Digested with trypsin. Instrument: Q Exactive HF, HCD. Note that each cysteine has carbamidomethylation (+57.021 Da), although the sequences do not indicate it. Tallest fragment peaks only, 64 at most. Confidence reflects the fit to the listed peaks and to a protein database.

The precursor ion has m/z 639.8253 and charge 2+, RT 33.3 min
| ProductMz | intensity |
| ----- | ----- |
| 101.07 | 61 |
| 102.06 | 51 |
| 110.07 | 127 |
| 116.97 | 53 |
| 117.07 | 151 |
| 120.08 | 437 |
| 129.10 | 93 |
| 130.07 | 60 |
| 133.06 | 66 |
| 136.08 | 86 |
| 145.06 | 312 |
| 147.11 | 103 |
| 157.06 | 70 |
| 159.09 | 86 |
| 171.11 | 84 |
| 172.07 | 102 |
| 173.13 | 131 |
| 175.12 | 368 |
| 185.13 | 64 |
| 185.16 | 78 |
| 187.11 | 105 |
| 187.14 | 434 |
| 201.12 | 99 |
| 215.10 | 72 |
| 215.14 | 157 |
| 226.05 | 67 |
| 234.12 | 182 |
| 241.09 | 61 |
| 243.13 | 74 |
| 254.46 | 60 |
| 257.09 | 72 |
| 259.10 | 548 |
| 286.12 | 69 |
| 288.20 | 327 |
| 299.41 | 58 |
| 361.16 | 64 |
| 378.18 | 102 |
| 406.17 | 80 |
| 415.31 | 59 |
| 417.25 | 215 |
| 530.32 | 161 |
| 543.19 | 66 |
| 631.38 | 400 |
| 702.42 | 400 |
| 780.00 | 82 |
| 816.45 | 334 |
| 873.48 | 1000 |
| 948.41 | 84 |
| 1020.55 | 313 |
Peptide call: SGNFGNATLELR, 0.99
Modified residues: none; Elemental formula: C54H87N17O19; Error: -0.3 ppm; Intensity explained: 72%; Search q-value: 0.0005; Precursor neutral mass: 1277.636 Da
Marked peaks: y1 (175.12) | y2 (288.20) | y3 (417.25) | y4 (530.32) | y5 (631.38) | y6 (702.42) | y7 (816.45) | y8 (873.48) | y9 (1020.55) | b2 (145.06) | b3 (259.10) | b4 (406.17) | b3-H2O (241.09) | a2 (117.07) | a4 (378.18) | internal GN (172.07) | internal TL-CO (187.14) | internal TL (215.14) | internal LE (243.13) | imm(E) (102.06) | imm(F) (120.08)